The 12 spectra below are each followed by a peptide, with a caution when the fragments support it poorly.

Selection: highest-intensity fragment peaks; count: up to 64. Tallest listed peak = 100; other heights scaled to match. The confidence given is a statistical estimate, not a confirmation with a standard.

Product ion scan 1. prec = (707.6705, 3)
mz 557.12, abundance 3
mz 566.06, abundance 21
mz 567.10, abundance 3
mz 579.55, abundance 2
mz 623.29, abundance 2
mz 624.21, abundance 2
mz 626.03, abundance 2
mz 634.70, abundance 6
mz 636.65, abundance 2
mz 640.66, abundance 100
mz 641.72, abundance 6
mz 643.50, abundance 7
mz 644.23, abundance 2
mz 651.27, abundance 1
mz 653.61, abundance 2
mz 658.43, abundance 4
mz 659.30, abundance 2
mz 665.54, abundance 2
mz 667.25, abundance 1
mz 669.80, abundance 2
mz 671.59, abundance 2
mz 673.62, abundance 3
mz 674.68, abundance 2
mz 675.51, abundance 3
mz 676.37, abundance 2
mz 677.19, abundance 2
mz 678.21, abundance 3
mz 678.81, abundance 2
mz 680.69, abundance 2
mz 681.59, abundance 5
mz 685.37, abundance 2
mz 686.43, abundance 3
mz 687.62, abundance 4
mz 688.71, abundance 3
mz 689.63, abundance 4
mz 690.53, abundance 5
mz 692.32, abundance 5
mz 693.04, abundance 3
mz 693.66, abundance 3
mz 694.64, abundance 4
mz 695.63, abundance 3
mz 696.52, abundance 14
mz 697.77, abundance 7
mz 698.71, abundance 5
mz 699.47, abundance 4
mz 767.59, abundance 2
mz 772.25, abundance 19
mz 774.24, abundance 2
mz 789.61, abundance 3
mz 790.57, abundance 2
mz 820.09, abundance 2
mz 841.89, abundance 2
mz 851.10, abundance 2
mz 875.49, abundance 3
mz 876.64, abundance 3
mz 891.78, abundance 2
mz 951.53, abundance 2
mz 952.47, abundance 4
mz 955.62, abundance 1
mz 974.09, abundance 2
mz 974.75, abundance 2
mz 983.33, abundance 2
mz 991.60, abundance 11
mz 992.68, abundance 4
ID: SDGYRPAEDASSTAPSRPTR [very likely, 90%]
Bonds covered: 3 of 19; Organism: Selaginella moellendorffii
Ions assigned: {"y18+++": 640.66, "y11++": 566.06, "y15++": 772.25, "b9": 991.60, "b9 isotope": 992.68}

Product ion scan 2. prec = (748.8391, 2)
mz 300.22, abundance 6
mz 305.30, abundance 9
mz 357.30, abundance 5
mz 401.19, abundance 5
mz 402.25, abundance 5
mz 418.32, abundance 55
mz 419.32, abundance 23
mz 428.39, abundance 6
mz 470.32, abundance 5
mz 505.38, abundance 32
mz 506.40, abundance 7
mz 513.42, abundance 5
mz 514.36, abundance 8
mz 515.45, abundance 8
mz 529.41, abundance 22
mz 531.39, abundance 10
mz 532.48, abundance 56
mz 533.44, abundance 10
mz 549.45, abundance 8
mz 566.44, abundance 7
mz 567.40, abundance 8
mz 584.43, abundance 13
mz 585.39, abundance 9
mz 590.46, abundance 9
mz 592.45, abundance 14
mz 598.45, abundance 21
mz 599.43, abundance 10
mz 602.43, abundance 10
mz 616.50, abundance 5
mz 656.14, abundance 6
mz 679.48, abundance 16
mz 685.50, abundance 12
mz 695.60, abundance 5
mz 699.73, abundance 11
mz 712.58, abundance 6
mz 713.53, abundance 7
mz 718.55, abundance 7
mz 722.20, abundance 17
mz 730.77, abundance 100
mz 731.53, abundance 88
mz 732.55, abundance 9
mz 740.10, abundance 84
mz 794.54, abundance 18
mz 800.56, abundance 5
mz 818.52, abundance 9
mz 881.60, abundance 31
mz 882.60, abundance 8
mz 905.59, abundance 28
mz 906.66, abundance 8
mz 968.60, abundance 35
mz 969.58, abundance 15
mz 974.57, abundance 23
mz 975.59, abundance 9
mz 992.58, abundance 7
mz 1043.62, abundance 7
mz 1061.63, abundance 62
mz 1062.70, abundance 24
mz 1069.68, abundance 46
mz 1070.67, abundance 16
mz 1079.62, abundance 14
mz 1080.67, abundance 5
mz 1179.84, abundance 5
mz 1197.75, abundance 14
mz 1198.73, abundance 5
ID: (ac)-GSLQTSSDSSSPSSK [near certain, 99%]
Bonds covered: 11 of 14; Organism: Selaginella moellendorffii
Ions assigned: {"parent-H2O++": 740.10, "b11-H2O": 1061.63, "y4": 418.32, "y11": 1069.68, "y10": 968.60, "y5": 505.38, "y9": 881.60, "b9": 905.59, "b11-H2O isotope": 1062.70, "b10-H2O": 974.57, "b5": 529.41, "b6-H2O": 598.45, "y8": 794.54, "y11 isotope": 1070.67, "y7": 679.48, "y10 isotope": 969.58, "b11": 1079.62, "y12": 1197.75, "y6": 592.45, "b7-H2O": 685.50, "y14++": 699.73, "b8": 818.52, "y12-H2O++": 590.46, "y9 isotope": 882.60, "b9 isotope": 906.66, "b10": 992.58, "y5 isotope": 506.40, "b4": 428.39, "b3": 300.22, "y13++": 656.14, "b11 isotope": 1080.67, "y12 isotope": 1198.73, "b6": 616.50, "b8-H2O": 800.56}

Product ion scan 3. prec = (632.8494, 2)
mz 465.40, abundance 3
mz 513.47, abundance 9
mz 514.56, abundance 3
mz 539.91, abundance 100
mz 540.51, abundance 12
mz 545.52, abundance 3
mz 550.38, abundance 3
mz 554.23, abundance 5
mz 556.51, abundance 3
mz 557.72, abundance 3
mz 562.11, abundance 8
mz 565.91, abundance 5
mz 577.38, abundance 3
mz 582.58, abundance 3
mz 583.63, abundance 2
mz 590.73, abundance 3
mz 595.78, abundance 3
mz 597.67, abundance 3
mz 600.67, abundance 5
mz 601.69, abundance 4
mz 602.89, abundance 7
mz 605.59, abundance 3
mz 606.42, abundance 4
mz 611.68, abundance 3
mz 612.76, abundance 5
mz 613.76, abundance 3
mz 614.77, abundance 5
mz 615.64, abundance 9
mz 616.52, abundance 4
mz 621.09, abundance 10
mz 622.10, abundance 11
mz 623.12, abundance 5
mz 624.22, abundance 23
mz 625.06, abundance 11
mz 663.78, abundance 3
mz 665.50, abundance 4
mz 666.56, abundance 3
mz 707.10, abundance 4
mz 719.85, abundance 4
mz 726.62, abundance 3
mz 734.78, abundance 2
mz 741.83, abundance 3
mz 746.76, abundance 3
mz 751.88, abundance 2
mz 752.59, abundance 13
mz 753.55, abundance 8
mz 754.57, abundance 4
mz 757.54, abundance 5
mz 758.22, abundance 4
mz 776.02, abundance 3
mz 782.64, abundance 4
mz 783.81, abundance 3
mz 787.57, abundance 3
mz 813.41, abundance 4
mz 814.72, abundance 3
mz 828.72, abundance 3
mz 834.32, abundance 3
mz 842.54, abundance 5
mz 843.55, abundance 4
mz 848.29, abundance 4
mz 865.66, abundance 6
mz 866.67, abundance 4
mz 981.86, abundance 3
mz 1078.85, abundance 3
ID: GTQLLSSINGFK [very likely, 90%]
Bonds covered: 4 of 11; Organism: Selaginella moellendorffii
Ions assigned: {"parent-H2O++": 624.22, "y7": 752.59, "b5": 513.47, "y7 isotope": 753.55, "y8": 865.66, "y8 isotope": 866.67, "b8-H2O": 782.64, "y6": 665.50, "b5 isotope": 514.56, "y4": 465.40}

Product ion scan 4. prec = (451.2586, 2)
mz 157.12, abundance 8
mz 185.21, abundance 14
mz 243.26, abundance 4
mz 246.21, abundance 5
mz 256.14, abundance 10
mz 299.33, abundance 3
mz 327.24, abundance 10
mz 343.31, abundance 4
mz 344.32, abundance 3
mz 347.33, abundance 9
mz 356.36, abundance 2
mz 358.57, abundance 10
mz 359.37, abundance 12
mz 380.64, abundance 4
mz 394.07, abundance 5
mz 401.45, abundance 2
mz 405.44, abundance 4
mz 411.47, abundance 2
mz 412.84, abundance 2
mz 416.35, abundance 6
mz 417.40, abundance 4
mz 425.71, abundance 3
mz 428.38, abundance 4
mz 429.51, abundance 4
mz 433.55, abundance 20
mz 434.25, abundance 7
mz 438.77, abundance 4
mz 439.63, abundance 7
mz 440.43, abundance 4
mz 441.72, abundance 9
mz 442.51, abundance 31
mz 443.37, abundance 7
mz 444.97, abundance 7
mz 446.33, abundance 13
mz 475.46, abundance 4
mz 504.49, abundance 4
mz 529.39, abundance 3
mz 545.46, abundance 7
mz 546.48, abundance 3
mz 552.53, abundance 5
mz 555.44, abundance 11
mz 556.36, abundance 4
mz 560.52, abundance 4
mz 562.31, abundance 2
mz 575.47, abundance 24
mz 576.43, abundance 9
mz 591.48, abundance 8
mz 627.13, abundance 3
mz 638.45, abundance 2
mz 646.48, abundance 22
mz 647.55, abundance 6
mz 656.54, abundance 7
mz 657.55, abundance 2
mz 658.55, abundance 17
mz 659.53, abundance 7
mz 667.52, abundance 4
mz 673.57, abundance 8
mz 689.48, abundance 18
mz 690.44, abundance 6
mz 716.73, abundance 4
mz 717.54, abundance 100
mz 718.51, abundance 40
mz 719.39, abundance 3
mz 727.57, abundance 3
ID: AIAAEVTAR [near certain, 99%]
Bonds covered: 7 of 8
Ions assigned: {"y7": 717.54, "y7 isotope": 718.51, "parent-H2O++": 442.51, "y5": 575.47, "y6": 646.48, "b2": 185.21, "y4": 446.33, "y7++": 359.37, "b6": 555.44, "b4": 327.24, "b3": 256.14, "y3": 347.33, "y5 isotope": 576.43, "b7": 656.54, "y6 isotope": 647.55, "y2": 246.21, "b6 isotope": 556.36, "a4": 299.33, "b8": 727.57, "b7 isotope": 657.55, "b7-H2O": 638.45}

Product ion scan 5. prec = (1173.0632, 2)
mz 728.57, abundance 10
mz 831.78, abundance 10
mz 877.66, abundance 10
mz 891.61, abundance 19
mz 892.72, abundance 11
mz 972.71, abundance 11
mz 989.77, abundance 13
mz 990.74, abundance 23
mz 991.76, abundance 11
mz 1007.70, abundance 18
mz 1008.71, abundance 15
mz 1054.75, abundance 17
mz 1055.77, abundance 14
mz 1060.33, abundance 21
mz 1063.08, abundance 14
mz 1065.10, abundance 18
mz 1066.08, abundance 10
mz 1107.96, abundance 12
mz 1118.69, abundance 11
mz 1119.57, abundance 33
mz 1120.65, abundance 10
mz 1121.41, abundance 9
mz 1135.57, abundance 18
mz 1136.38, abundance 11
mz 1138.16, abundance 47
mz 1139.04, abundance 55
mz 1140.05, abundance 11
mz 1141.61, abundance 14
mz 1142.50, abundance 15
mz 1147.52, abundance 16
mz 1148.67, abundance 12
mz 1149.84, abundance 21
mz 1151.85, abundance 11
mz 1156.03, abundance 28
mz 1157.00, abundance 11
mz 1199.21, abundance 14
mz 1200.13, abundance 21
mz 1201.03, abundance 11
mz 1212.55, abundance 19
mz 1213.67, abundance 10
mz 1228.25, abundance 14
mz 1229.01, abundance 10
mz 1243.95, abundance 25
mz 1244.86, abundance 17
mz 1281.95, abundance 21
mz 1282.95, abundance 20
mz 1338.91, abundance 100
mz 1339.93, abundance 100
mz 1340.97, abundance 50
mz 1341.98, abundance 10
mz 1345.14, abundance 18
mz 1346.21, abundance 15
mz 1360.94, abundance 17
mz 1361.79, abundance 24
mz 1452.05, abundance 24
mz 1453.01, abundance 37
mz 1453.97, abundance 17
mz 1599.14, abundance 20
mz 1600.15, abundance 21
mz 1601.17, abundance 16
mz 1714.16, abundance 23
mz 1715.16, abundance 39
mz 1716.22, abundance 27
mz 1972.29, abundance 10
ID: NLM(ox)GSIDFLGLNYYTSMYVK [very likely, 90%]
Bonds covered: 8 of 19; Organism: Selaginella moellendorffii
Ions assigned: {"y11": 1338.91, "y11 isotope": 1339.93, "y12": 1452.05, "b9-NH3": 990.74, "y14": 1714.16, "y10": 1281.95, "y13 isotope": 1600.15, "y10 isotope": 1282.95, "y13": 1599.14, "y7": 891.61, "b9": 1007.70, "y8": 1054.75, "y8 isotope": 1055.77, "b9-H2O": 989.77, "y7 isotope": 892.72, "b9-NH3 isotope": 991.76, "y9-NH3": 1151.85, "y6": 728.57, "b8-NH3": 877.66}

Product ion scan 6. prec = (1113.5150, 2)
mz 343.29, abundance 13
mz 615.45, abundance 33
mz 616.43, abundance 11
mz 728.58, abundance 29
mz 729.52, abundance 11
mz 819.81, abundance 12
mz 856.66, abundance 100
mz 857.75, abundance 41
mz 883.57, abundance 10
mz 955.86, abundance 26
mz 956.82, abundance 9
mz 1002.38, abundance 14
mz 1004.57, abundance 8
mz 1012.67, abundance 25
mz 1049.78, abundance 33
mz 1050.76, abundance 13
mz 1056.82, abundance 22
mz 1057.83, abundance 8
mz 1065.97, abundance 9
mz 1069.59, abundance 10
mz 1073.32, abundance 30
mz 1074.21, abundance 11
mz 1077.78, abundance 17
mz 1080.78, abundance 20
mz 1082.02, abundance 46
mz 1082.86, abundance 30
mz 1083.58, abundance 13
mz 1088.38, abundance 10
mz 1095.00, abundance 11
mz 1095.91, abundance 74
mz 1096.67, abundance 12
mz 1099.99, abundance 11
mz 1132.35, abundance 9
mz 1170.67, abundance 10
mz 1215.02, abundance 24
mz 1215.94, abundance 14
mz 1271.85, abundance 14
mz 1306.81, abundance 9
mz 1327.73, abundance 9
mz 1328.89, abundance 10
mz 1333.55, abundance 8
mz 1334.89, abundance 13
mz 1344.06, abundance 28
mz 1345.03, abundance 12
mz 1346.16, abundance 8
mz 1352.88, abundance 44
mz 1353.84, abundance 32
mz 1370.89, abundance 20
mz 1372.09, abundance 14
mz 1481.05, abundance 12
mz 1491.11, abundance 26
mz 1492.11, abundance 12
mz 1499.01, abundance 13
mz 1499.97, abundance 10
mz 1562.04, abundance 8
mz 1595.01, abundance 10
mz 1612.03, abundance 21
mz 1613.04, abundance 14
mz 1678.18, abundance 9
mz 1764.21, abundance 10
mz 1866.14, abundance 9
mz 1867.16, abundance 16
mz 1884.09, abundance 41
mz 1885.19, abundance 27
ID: AM(ox)MISDAM(ox)ETGTVQINSAPAR [likely, 75%]; else AMM(ox)ISDAM(ox)ETGTVQINSAPAR [long shot, 20%]
Organism: Selaginella moellendorffii
Ions assigned (top candidate): {"y8": 856.66, "b13-H2O": 1352.88, "y8 isotope": 857.75, "b18": 1884.09, "y6": 615.45, "b13-H2O isotope": 1353.84, "y7": 728.58, "y13": 1344.06, "b18 isotope": 1885.19, "y9": 955.86, "y14": 1491.11, "b9": 1012.67, "y12": 1215.02, "y10": 1056.82, "b15": 1612.03, "b13": 1370.89, "b18-NH3": 1867.16, "b15 isotope": 1613.04, "b13 isotope": 1372.09, "y12 isotope": 1215.94, "b12": 1271.85, "y3": 343.29, "b14": 1499.01, "y13 isotope": 1345.03, "y14 isotope": 1492.11, "y7 isotope": 729.52, "y6 isotope": 616.43, "y17": 1764.21, "b8": 883.57, "b14 isotope": 1499.97, "b15-NH3": 1595.01, "b11": 1170.67, "y9 isotope": 956.82, "b18-H2O": 1866.14, "y15": 1562.04, "y10 isotope": 1057.83}

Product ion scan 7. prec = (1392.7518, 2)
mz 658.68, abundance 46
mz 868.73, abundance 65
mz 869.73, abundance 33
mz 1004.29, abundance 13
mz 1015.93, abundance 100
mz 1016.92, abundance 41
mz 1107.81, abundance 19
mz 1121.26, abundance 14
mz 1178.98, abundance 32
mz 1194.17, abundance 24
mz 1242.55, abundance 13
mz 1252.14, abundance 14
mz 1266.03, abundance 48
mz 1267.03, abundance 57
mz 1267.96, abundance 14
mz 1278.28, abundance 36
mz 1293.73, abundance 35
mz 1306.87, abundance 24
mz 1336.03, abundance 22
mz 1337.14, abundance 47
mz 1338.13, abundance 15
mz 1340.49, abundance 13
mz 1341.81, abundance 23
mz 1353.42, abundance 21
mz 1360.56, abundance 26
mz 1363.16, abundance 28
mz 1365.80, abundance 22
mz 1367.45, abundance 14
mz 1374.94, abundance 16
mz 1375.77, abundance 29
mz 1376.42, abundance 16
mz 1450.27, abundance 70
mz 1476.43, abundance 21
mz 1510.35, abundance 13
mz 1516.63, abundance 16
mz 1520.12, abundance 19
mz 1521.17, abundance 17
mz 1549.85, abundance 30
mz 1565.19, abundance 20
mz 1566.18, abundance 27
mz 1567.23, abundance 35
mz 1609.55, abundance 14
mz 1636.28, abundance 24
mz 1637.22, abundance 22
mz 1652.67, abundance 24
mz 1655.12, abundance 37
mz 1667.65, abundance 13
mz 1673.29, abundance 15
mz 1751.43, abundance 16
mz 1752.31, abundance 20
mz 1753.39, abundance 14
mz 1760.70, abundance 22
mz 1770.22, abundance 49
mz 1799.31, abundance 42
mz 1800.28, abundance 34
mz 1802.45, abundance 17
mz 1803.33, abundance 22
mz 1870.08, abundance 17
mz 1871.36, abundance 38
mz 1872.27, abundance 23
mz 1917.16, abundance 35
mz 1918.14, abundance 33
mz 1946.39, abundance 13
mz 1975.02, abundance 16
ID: AAGAILINDFYADLASYFPLPTTIVK [very likely, 90%]
Bonds covered: 11 of 25
Ions assigned: {"y9": 1015.93, "y13": 1450.27, "y8": 868.73, "b17": 1770.22, "y11": 1266.03, "y12": 1337.14, "y6": 658.68, "y16": 1799.31, "y9 isotope": 1016.92, "b18": 1917.16, "y16 isotope": 1800.28, "y8 isotope": 869.73, "b18 isotope": 1918.14, "y10": 1178.98, "y15": 1636.28, "y15 isotope": 1637.22, "b13": 1336.03, "y14": 1565.19, "b15": 1520.12, "b15 isotope": 1521.17, "y12 isotope": 1338.13, "y17": 1946.39}

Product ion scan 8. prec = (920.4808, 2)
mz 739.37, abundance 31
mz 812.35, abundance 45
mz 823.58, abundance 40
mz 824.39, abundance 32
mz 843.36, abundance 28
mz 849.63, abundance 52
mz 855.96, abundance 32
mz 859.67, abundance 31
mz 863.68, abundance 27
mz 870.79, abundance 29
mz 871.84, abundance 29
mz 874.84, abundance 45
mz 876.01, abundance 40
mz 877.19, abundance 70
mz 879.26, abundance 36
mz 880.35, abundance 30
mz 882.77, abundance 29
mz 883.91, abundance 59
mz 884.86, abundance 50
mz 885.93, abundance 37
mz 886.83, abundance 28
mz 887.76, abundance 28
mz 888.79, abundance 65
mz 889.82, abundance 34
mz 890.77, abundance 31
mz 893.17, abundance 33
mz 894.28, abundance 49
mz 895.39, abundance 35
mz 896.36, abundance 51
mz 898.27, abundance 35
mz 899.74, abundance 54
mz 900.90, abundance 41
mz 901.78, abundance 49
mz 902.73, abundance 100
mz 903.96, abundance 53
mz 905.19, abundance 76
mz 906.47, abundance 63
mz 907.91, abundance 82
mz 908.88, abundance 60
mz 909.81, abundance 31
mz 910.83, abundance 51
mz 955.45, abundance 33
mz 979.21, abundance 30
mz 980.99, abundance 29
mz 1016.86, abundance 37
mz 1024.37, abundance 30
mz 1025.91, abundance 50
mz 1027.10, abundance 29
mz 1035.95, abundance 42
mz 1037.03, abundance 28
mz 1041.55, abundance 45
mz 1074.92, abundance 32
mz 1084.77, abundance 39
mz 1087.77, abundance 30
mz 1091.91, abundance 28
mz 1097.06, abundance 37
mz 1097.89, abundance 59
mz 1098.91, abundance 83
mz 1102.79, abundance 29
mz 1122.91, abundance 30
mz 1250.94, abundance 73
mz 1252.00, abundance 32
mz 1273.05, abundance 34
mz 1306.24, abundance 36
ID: TSNSTVYAVGDVAAFPLK [toss-up, 60%]
Ions assigned: {"y11": 1087.77, "y8-NH3": 843.36}

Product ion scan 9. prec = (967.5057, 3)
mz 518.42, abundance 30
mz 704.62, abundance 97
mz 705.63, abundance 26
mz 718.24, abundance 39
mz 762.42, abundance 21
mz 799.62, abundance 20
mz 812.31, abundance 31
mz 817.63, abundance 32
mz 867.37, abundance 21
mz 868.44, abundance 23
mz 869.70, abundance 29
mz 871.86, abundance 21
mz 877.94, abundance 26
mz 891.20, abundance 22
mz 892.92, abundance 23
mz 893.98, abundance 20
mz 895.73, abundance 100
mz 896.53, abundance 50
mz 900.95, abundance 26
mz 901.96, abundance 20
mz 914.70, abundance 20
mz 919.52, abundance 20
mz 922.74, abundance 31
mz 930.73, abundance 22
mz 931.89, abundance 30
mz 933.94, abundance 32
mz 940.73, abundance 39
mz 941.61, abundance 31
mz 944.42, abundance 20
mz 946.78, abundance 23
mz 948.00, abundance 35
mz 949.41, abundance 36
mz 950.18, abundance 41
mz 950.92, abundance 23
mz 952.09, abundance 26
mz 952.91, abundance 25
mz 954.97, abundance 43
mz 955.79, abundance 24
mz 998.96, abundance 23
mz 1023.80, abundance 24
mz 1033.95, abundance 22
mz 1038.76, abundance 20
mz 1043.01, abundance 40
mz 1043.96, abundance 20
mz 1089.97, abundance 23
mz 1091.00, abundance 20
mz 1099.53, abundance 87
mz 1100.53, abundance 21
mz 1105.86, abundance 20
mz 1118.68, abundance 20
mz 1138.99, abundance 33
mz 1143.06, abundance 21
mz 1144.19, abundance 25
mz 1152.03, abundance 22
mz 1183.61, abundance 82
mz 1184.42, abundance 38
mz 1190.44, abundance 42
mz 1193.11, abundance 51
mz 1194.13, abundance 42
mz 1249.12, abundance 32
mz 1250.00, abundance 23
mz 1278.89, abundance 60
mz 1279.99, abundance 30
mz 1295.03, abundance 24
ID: ALSENGPTVAVVGVTGAVGQEFLSVLDDR [very likely, 90%]
Bonds covered: 10 of 28
Ions assigned: {"b20-H2O++": 895.73, "y6": 704.62, "b23++": 1099.53, "y11": 1278.89, "b22++": 1043.01, "b10": 940.73, "b16-H2O++": 718.24, "y7": 817.63, "b26++": 1249.12, "b18++": 812.31, "y18++": 931.89, "y11 isotope": 1279.99, "y4": 518.42, "b9": 869.70, "y6 isotope": 705.63, "b14": 1295.03, "b22-H2O++": 1033.95, "b24++": 1143.06, "y7-H2O": 799.62}

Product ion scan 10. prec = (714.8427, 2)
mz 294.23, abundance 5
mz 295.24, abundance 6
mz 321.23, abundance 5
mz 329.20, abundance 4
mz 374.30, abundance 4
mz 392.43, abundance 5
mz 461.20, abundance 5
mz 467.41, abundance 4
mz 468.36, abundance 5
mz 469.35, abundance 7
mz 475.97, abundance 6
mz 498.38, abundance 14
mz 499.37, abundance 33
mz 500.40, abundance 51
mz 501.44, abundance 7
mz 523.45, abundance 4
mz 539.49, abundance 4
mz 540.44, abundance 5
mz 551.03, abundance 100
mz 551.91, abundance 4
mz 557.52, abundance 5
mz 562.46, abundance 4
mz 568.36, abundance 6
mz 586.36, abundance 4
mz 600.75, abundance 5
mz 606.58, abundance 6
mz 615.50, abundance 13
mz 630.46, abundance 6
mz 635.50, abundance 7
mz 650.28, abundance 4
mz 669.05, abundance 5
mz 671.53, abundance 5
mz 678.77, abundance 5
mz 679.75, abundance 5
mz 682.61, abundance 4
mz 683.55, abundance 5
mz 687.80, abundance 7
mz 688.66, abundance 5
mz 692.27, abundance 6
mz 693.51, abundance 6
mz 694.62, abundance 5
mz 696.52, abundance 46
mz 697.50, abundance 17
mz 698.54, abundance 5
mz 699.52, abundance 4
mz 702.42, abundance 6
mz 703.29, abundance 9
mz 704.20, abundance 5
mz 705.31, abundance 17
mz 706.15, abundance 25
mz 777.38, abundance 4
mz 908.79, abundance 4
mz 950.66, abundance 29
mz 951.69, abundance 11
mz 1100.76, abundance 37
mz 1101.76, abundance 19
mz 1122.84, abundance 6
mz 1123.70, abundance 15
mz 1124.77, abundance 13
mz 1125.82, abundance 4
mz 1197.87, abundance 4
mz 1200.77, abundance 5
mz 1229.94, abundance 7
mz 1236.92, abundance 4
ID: AQEPPEM(ox)GLLDGR [near certain, 99%]
Bonds covered: 5 of 12; Organism: Selaginella moellendorffii
Ions assigned: {"y10++": 551.03, "y10": 1100.76, "parent-H2O++": 706.15, "y10 isotope": 1101.76, "y11++": 615.50, "y6": 630.46, "b5": 523.45, "y7": 777.38}

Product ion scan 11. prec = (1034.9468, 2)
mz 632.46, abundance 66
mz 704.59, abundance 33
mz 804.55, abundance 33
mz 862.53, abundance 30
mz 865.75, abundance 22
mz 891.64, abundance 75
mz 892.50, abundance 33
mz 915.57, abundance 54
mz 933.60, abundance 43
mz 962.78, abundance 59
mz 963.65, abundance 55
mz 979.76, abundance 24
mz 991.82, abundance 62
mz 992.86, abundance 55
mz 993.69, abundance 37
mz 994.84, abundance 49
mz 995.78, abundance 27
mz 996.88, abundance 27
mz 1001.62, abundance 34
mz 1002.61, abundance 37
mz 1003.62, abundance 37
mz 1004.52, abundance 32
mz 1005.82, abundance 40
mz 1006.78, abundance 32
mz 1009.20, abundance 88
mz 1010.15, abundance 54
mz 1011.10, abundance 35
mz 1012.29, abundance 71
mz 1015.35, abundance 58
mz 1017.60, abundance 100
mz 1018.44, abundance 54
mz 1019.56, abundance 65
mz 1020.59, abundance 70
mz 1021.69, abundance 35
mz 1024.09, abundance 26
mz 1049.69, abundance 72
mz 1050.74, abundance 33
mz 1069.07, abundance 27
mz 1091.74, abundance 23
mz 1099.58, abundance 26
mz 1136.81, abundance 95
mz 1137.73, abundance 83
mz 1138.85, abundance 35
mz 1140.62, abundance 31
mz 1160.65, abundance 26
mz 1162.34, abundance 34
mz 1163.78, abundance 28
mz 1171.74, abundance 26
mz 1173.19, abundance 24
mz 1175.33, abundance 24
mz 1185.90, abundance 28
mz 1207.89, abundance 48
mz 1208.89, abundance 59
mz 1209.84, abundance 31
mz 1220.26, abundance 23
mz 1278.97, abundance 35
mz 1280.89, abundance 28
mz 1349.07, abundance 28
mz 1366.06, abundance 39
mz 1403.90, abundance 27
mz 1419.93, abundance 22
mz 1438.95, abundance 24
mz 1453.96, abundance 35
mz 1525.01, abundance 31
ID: ASEEEASSAASSASTAAQEER [very likely, 90%]
Bonds covered: 9 of 20; Organism: Selaginella moellendorffii
Ions assigned: {"y11": 1136.81, "y11 isotope": 1137.73, "y8": 891.64, "y10": 1049.69, "b11": 1020.59, "y5": 632.46, "y9": 962.78, "b10-H2O": 915.57, "y12": 1207.89, "b10": 933.60, "b11-H2O": 1002.61, "b11 isotope": 1021.69, "y13": 1278.97, "y7": 804.55, "y10 isotope": 1050.74, "b7": 704.59, "y8 isotope": 892.50, "b9": 862.53, "b13-H2O": 1160.65, "b16-H2O": 1419.93}

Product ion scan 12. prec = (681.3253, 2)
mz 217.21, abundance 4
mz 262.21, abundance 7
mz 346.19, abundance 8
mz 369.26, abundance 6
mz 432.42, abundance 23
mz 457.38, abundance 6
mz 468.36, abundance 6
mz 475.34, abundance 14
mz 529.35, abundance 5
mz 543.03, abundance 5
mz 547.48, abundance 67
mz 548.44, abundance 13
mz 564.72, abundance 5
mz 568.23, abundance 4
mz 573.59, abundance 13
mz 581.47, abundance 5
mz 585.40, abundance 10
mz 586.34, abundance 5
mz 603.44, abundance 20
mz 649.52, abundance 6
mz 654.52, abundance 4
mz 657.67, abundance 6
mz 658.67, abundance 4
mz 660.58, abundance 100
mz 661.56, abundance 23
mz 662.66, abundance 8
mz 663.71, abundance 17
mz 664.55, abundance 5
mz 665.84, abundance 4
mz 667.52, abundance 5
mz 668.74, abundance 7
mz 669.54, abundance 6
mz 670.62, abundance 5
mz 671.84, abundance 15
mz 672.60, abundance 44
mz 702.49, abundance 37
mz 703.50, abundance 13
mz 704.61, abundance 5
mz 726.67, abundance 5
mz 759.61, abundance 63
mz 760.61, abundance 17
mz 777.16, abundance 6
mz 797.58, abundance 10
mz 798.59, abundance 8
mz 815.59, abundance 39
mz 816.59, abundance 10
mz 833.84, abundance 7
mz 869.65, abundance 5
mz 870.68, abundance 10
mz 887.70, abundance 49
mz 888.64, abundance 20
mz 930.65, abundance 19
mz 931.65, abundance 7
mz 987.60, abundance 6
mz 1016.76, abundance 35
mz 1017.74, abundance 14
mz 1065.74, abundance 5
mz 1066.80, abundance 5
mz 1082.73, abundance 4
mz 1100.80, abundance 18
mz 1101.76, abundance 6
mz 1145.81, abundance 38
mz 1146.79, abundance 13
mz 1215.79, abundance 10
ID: TDEEQVIDGLDK [near certain, 99%]
Bonds covered: 10 of 11
Ions assigned: {"y6": 660.58, "y5": 547.48, "y7": 759.61, "y8": 887.70, "parent-H2O++": 672.60, "b7": 815.59, "y10": 1145.81, "b6": 702.49, "y9": 1016.76, "y4": 432.42, "y6 isotope": 661.56, "b5": 603.44, "y8 isotope": 888.64, "b8": 930.65, "b10": 1100.80, "y7 isotope": 760.61, "y9 isotope": 1017.74, "b4": 475.34, "y10 isotope": 1146.79, "y5 isotope": 548.44, "y10++": 573.59, "b6 isotope": 703.50, "b5-H2O": 585.40, "b7-H2O": 797.58, "y8-NH3": 870.68, "b7 isotope": 816.59, "b11": 1215.79, "b3": 346.19, "y2": 262.21, "b8 isotope": 931.65, "b10 isotope": 1101.76, "b4-H2O": 457.38, "b9": 987.60, "y8-H2O": 869.65, "b2": 217.21, "b10-H2O": 1082.73}

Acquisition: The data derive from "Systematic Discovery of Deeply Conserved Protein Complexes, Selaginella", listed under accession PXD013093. The sample under study is from Selaginella moellendorffii. Digestion was done with trypsin. What were the spectra measured on? Orbitrap Fusion Lumos. Low-resolution MS/MS; allow 0.5 m/z on fragment masses.